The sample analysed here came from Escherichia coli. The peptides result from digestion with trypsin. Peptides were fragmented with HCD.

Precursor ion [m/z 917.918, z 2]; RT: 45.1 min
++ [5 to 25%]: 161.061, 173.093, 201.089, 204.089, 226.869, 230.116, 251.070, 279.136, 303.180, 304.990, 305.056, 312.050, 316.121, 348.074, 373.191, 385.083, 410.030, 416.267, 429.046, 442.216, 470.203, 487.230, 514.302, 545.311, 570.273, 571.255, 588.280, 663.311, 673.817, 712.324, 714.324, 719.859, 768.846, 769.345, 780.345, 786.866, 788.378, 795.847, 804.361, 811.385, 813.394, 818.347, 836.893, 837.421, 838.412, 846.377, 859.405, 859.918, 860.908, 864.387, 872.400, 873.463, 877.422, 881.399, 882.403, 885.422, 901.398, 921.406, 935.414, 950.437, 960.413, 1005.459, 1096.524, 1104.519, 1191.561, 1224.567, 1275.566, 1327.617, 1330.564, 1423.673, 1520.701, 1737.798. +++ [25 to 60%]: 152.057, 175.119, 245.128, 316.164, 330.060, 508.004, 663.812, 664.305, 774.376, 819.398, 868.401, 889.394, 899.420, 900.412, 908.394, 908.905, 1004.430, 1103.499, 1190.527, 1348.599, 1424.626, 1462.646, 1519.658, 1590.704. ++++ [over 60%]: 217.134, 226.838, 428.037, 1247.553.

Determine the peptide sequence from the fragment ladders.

With a charge of 2+, the precursor at m/z 917.918 amounts to 1833.821 Da as a neutral molecule.

The y ions, taken from the C-terminus, build up from water plus a proton (19.018):
y1 175.119: +156.101 = R
y2 303.180: +128.061 = Q
y3 416.267: +113.087 = L/I
y4 545.311: +129.044 = E
y6 774.376: +229.065 = maybe D + N; order not shown
y7 889.394: +115.018 = D
y8 1004.430: +115.036 = D
y9 1103.499: +99.069 = V
y10 1190.527: +87.028 = S
y11 1247.553: +57.026 = G
y12 1348.599: +101.046 = T
y13 1462.646: +114.047 = N
y14 1519.658: +57.012 = G
y15 1590.704: +71.046 = A
Step from the last y ion to MH+: 244.12 = maybe F + P, or L/I + M; order not shown

b series (read from the N-terminus; start 1.007, a proton):
b2 245.128: +244.121 = maybe F + P, or L/I + M; order not shown
b3 316.164: +71.036 = A
b4 373.191: +57.027 = G
b5 487.230: +114.039 = N
b6 588.280: +101.050 = T

From these steps alone: (244.121 Da)AGNTGSVDD(229.065 Da)ELQR. Each L may be isoleucine.

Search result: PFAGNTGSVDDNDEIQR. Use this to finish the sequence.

PF weighs 244.121, for the gap of 244.121.
ND weighs 229.070, for the gap of 229.065.
Total: 1833.813 Da calculated, 1833.821 Da from the precursor.

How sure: very high, 99%
Identified fragments:
- 175.119: y1+
- 217.134: a2+
- 245.128: b2+
- 303.180: y2+
- 316.164: b3+
- 373.191: b4+
- 416.267: y3+
- 470.203: b5-NH3+
- 487.230: b5+
- 545.311: y4+
- 570.273: b6-H2O+
- 571.255: b6-NH3+
- 588.280: b6+
- 714.324: b8-H2O+
- 774.376: y6+
- 795.847: y15++
- 813.394: b9-H2O+
- 889.394: y7+
- 908.905: parent-H2O++
- 1004.430: y8+
- 1103.499: y9+
- 1190.527: y10+
- 1247.553: y11+
- 1348.599: y12+
- 1462.646: y13+
- 1519.658: y14+
- 1590.704: y15+
- 1737.798: y16+